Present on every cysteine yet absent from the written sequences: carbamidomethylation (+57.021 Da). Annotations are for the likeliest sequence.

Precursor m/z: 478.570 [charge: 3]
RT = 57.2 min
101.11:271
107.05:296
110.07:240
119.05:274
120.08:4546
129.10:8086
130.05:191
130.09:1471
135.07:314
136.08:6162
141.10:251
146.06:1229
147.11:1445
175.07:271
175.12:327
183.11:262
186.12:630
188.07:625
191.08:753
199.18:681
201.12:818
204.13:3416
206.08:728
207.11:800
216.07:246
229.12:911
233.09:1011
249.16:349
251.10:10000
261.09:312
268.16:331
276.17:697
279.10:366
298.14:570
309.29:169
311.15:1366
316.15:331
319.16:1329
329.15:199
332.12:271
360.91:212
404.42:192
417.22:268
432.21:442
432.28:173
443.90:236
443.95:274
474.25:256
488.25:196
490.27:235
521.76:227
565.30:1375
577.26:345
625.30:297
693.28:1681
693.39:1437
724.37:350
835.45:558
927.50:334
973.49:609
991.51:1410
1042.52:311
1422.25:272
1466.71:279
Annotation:
y1 +K: 147.11
y2 +G: 204.13
y3 +D: 319.16
y5 +FV: 565.30
y6 +K: 693.39
y8 +SF: 927.50
y9 +D: 1042.52
y9(2+): 521.76
b2 +DY: 279.10
y1-H2O: 129.10
y1-NH3: 130.09
y2-H2O: 186.12
b2-H2O: 261.09
a2: 251.10
int ID-CO: 201.12
int ID: 229.12
int FK: 276.17
int IDS-H2O: 298.14
int IDS: 316.15
int KFVD: 490.27
K immonium: 101.11
F immonium: 120.08
Y immonium: 136.08
Interpretation: DYIDSFKFVDGK, 99%
Modifications: none | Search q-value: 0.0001 | Protein match: Ferritin (ftnA, A0A0B7GY71) | Protein positions: 136-147 | Residues the ladder does not order: D1-Y2, S5-F6, F8-V9

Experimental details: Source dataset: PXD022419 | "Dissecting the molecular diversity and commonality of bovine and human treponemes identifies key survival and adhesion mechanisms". The sample: material: cell pellet. Digestion was done with trypsin. MS instrument: Q Exactive.